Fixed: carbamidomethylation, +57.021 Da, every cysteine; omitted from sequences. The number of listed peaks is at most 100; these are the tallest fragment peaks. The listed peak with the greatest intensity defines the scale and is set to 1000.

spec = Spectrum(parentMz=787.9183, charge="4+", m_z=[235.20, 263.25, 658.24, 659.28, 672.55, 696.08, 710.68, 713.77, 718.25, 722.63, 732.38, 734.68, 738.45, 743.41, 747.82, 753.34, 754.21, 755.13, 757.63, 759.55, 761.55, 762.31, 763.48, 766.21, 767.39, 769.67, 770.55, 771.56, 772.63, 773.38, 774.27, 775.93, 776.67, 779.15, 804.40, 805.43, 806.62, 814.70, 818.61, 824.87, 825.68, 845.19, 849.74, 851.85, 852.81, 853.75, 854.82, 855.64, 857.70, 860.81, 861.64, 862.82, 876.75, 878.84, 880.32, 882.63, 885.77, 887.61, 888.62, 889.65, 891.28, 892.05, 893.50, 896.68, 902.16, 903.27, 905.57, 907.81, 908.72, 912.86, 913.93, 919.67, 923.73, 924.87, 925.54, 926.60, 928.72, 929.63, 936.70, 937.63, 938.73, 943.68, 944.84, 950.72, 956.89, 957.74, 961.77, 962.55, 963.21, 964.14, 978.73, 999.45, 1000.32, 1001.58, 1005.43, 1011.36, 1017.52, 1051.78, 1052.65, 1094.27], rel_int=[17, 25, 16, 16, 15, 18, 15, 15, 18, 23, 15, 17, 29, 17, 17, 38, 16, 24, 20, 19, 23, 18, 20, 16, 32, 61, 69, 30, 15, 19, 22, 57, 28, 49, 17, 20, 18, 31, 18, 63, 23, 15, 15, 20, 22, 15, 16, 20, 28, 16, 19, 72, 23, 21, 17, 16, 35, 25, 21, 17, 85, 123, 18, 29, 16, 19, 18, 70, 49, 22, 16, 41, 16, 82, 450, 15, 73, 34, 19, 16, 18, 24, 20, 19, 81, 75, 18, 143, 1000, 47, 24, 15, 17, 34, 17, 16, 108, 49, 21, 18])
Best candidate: VYITSLETLDN[Deamidated]GKPYHVAFNADLNLVIK
Confidence: unlikely
Alternative assignments: VYITSLETLDNGKPYHVAFN[Deamidated]ADLNLVIK - unlikely
The site of the modification is ambiguous.
Annotation under the best match:
- 963.21: y26^3
- 925.54: y25^3
- 1017.52: y27^3
- 956.89: y26-18^3
- 857.70: y15^2
- 263.25: b2

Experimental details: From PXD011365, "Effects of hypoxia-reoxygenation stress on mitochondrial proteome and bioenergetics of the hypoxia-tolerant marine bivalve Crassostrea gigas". Sample organism: Magallana gigas. Conditions of this sample: material: gill mitochondria; extract: phosphoprotein-enriched mitochondrial proteins. Proteolysis: trypsin. The fragment scans are low resolution (about ±0.5 m/z).